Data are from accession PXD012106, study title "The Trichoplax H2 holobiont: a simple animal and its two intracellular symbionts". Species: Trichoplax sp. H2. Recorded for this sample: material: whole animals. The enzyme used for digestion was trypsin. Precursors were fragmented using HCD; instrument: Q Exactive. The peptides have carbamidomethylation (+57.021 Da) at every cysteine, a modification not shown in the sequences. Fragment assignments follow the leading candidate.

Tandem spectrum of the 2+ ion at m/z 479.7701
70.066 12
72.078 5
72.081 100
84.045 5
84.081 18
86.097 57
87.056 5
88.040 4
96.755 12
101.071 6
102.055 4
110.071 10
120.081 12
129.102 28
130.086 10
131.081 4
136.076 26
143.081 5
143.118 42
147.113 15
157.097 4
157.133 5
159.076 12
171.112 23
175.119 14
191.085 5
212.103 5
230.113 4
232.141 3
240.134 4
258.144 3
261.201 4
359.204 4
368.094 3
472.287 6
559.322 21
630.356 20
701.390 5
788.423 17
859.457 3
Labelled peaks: y1 175.119, y3 359.204, y4 472.287, y5 559.322, y6 630.356, y7 701.390, y8 788.423, y9 859.457, b2 171.112, b3 258.144, b3-H2O 240.134, a2 143.118, int(AS-CO) 131.081, int(AA) 143.081, int(AS) 159.076, int(ASA-H2O) 212.103, int(ASA) 230.113, P immonium 70.066, V immonium 72.081, L/I immonium 86.097
ID: VASAASISPR - 99%
Share of listed intensity explained: 66%